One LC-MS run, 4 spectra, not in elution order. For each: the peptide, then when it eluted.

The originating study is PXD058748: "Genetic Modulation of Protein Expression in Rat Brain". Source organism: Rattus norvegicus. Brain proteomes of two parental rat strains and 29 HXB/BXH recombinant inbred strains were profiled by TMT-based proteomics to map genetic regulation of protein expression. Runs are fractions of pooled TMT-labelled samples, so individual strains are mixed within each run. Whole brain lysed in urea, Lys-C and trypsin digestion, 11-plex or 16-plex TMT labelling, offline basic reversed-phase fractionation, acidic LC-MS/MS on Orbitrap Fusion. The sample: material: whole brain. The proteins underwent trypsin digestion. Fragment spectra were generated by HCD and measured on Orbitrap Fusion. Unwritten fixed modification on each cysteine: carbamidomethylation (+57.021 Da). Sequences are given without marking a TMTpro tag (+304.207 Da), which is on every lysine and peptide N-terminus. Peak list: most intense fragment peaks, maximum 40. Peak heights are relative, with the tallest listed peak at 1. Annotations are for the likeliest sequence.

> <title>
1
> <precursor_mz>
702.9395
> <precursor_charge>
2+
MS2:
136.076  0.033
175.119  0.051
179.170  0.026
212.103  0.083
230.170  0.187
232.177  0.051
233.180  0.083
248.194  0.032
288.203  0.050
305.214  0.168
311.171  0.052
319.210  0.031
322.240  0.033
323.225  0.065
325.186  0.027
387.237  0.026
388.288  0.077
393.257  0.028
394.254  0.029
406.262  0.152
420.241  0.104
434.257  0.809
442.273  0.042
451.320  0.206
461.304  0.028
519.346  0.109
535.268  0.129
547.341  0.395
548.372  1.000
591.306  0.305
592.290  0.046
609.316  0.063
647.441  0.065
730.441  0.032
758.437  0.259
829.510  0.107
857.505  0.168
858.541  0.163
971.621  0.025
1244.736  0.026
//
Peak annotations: [(548.372, "y2"), (434.257, "b1"), (547.341, "b2"), (758.437, "b4"), (451.320, "y1"), (305.214, "whole tag"), (857.505, "b5"), (858.541, "y5"), (406.262, "a1"), (519.346, "a2"), (829.510, "a5"), (212.103, "internal PN"), (647.441, "y3"), (311.171, "internal PNV"), (730.441, "a4"), (325.186, "internal LPN"), (971.621, "y6")]
Suggested sequence: ELPNVPK (prob. 95%)
Retention time: 44.2 min

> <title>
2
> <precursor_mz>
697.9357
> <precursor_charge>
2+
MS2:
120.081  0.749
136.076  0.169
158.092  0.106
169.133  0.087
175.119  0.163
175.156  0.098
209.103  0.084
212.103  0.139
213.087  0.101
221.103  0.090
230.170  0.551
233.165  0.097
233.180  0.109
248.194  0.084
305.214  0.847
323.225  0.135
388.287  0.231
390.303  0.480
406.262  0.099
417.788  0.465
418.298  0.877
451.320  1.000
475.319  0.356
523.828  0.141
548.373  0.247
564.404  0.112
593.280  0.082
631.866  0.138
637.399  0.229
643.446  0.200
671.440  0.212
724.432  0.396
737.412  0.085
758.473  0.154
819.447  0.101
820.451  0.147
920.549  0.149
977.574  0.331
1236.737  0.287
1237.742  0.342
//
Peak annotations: [(451.320, "y1"), (418.298, "b1"), (305.214, "whole tag"), (390.303, "a1"), (724.432, "y3"), (475.319, "b2"), (977.574, "y6"), (637.399, "y2"), (671.440, "b4"), (643.446, "a4"), (758.473, "b5"), (920.549, "y5")]
Suggested sequence: LGPVSWK (prob. 95%)
Retention time: 54.6 min

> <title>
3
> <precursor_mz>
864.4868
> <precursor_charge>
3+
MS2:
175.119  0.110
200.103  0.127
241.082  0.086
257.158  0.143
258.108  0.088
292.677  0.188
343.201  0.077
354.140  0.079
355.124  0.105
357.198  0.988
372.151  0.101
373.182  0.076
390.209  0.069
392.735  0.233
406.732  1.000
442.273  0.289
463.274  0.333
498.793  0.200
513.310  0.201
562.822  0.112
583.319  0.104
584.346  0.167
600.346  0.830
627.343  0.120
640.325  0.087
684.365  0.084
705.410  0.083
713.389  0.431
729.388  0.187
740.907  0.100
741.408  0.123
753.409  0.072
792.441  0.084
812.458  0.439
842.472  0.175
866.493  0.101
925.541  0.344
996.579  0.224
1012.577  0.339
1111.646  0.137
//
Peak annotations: [(406.732, "b5^2"), (357.198, "b4^2"), (600.346, "y5"), (812.458, "b5"), (713.389, "b4"), (925.541, "b6"), (1012.577, "y9"), (463.274, "b6^2"), (442.273, "b1"), (996.579, "b7"), (513.310, "b2"), (498.793, "b7^2"), (292.677, "b3^2"), (729.388, "y6"), (842.472, "y7"), (584.346, "b3"), (257.158, "b2^2"), (1111.646, "y10"), (200.103, "internal AQ"), (741.408, "b11^2 M+1"), (627.343, "b9^2"), (562.822, "b8^2"), (175.119, "y1"), (583.319, "y5-17"), (866.493, "b14-18^2"), (372.151, "internal QEN"), (740.907, "b11^2"), (258.108, "internal QE"), (684.365, "b10^2"), (354.140, "internal QEN-18"), (373.182, "y3-17"), (390.209, "y3")]
Suggested sequence: HAAEVLAQENLVGLLEPINTR (prob. 99%)
Retention time: 82.2 min

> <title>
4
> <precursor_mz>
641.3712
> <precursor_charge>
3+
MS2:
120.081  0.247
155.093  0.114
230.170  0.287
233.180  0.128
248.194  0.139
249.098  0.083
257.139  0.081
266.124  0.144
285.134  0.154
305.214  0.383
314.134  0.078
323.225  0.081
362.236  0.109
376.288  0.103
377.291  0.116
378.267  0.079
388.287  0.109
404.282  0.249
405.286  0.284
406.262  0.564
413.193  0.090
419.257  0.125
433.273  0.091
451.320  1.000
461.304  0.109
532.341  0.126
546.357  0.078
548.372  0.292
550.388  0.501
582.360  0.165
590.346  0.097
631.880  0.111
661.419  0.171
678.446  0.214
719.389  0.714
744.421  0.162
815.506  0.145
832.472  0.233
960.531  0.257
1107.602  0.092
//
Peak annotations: [(451.320, "y1"), (719.389, "b4"), (406.262, "b1"), (550.388, "y2"), (305.214, "whole tag"), (960.531, "b6"), (120.081, "imm F"), (832.472, "b5"), (678.446, "y3"), (661.419, "y3-17"), (285.134, "internal FH"), (815.506, "y4"), (266.124, "internal HQ"), (590.346, "b3"), (1107.602, "b7"), (413.193, "internal QFH"), (257.139, "internal FH-28"), (378.267, "a1"), (314.134, "internal PSE")]
Suggested sequence: TPSEIQFHQVK (prob. 99%)
Retention time: 37.7 min